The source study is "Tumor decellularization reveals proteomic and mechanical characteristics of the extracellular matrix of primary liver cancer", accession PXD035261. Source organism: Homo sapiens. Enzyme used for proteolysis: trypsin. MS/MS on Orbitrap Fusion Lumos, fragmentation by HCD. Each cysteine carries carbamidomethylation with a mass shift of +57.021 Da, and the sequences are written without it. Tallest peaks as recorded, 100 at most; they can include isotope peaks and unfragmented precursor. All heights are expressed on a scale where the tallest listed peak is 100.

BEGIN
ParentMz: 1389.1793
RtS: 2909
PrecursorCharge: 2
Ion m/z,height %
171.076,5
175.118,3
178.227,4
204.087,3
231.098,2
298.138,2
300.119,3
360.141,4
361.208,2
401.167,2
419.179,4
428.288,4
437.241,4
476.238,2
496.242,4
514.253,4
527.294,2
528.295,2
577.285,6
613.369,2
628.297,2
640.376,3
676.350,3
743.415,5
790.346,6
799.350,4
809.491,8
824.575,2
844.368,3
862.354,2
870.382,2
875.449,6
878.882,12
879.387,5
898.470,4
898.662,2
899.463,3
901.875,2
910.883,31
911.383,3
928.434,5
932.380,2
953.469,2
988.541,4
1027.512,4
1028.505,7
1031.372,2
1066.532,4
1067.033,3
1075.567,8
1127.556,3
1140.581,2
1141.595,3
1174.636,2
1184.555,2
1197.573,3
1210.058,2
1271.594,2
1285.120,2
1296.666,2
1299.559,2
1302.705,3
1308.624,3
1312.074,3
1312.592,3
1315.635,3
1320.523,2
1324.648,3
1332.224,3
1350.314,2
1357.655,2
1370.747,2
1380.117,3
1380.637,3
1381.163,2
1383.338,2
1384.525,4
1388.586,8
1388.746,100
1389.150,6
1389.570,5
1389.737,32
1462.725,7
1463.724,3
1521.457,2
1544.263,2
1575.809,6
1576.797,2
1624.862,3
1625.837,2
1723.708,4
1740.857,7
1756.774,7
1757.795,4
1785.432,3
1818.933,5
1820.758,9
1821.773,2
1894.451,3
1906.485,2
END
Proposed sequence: TSETINPTDGSVICQVSLAQVTDVDK, very high, 99%
Modified residues: only the fixed ones; Elemental formula: C115H193N31O46S; Calculated monoisotopic mass: 2776.3437 Da; Error: +0.1 ppm; Bond coverage: 14 of 25; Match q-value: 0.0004; From protein: Cytosolic 10-formyltetrahydrofolate dehydrogenase (ALDH1L1, O75891); Neutral mass: 2776.344 Da; Stretches of unproven order: T1-T4, I5-N6, P7-D9, G10-V12, A19-Q20, V24-K26
What each peak is: 361.21 [y_3+], 476.24 [y_4+], 577.29 [y_5+], 676.35 [y_6+], 875.45 [y_8+], 988.54 [y_9+], 1075.57 [y_10+], 1174.64 [y_11+], 1302.71 [y_12+], 1462.73 [y_13+], 1575.81 [y_14+], 1818.93 [y_17+], 1066.53 [y_20++], 419.18 [b_4+], 1315.64 [b_13+], 171.08 [b_2-H2O+], 300.12 [b_3-H2O+], 401.17 [b_4-H2O+], 514.25 [b_5-H2O+], 628.30 [b_6-H2O+], 1184.56 [b_12-H2O+], 1067.03 [y_20++ iso1], 1463.72 [y_13+ iso1]